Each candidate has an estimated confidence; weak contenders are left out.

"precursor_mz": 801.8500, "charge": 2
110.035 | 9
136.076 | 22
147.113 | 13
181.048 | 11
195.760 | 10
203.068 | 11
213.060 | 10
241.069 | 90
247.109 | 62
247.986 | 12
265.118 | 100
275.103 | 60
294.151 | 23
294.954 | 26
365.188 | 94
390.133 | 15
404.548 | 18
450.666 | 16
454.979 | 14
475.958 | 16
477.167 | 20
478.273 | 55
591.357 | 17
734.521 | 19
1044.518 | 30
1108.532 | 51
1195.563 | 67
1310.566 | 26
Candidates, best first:
- EYDSGDTDEIIAM[+15.9949]K, probability 99%
Elemental formula: C66H103N15O29S; Calculated monoisotopic mass: 1601.6767 Da; Organism: Homo sapiens; Order not fixed by the main ion series: E1-D3, G5-E9
Peak identities: 136.076: immonium Y, 147.113: y1, 203.068: int. DS, 265.118: a2, 275.103: b2-H2O, 294.151: y2, 365.188: y3, 390.133: b3-H2O, 477.167: b4-H2O, 478.273: y4, 591.357: y5, 1108.532: y10, 1195.563: y11

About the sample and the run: Sample species: Homo sapiens. Proteins were proteolysed with trypsin. Fragmentation used: HCD.